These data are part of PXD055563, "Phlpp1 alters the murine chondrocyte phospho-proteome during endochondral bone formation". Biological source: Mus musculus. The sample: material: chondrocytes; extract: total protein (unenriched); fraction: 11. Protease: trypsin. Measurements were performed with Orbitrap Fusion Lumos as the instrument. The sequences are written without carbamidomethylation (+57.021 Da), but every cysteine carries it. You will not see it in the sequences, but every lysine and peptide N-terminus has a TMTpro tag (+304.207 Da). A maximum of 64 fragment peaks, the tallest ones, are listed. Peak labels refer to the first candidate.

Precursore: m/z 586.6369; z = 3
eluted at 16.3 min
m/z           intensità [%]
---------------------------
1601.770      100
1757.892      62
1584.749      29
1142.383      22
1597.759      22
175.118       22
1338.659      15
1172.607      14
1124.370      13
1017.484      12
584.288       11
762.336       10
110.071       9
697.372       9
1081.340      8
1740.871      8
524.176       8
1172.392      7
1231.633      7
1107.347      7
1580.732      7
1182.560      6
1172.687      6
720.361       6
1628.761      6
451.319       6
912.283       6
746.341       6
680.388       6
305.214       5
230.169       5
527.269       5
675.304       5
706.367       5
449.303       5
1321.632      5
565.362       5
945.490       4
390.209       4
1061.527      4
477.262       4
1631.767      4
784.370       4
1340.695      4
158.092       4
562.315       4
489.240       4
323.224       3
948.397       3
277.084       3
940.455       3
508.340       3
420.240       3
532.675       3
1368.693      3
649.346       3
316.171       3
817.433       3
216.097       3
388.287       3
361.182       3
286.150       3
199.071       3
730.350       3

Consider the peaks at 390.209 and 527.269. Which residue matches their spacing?
For a gap of 137.060, the match is histidine (H), with residue mass 137.059.

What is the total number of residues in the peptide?
Residue count: 12.

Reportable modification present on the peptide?
No modification to report.

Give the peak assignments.
175.118 y1 +R
390.209 y3 +SQ
527.269 y4 +H
584.288 y5 +G
697.372 y6 +L
940.455 y8 +NE
1182.560 y10 +NQ
1338.659 y11 +R
420.240 b1 +D
1061.527 b6
1231.633 b8 +LG
1368.693 b9 +H
158.092 y1-NH3
286.150 y2-NH3
1321.632 y11-NH3
1340.695 a9
1757.892 precursor
110.071 imm(H)
305.214 whole tag

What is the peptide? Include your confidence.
{"DRNQNELGHSQR": 0.99}

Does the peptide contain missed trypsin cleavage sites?
Missed sites: 1, after R2.

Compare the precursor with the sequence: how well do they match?
With a calculated m/z of 586.6369, the error comes to 0.0 ppm.

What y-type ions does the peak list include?
y1, y3, y4, y5, y6, y8, y10 and y11.

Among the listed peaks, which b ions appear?
b1, b6, b8 and b9.